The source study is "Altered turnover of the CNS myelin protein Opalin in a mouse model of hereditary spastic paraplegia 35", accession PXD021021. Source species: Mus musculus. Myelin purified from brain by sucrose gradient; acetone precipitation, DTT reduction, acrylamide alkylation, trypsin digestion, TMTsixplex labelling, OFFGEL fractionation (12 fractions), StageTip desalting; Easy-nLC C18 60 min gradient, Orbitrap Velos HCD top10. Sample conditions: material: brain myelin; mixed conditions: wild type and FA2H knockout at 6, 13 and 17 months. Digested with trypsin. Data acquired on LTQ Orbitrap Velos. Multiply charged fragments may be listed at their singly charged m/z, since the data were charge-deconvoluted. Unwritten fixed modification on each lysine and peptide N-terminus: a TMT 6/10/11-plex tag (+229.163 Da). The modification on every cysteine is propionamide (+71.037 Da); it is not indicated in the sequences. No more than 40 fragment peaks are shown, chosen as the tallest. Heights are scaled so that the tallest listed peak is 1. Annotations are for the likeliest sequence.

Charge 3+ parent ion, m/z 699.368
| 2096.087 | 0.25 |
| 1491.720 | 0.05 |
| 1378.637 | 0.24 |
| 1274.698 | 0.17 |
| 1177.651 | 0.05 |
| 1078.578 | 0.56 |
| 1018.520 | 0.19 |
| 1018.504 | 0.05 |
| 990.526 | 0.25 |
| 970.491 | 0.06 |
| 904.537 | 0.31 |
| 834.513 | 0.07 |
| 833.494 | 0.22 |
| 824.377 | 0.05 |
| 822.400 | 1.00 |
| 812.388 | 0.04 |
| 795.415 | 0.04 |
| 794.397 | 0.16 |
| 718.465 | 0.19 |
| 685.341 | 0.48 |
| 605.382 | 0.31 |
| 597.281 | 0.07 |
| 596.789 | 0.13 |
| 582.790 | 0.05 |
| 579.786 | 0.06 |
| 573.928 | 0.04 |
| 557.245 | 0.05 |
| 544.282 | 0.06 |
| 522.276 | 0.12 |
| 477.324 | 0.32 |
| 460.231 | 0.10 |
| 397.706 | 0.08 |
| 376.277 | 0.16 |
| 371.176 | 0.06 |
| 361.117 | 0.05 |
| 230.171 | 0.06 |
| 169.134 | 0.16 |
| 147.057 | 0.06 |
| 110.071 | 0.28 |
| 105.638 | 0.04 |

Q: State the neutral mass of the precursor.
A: Mass (neutral) 2095.082 Da, computed as (m/z − 1.00728) × 3.

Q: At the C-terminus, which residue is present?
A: K, lysine.

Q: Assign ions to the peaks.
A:
376.277,y1
477.324,y2
605.382,y3
718.465,y4
833.494,y5
904.537,y6
1078.578,y7
1177.651,y8
1274.698,y9
522.276,b2
685.341,b3
822.400,b4
460.231,b5²⁺
1018.520,b6
596.789,b7²⁺
1378.637,b9
1491.720,b10
990.526,a6
2096.087,p
361.117,internal CAD
371.176,internal PVC
110.071,imm. H
230.171,cleaved tag

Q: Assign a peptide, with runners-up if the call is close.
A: YEYHPVCADLQTK - near certain, 99%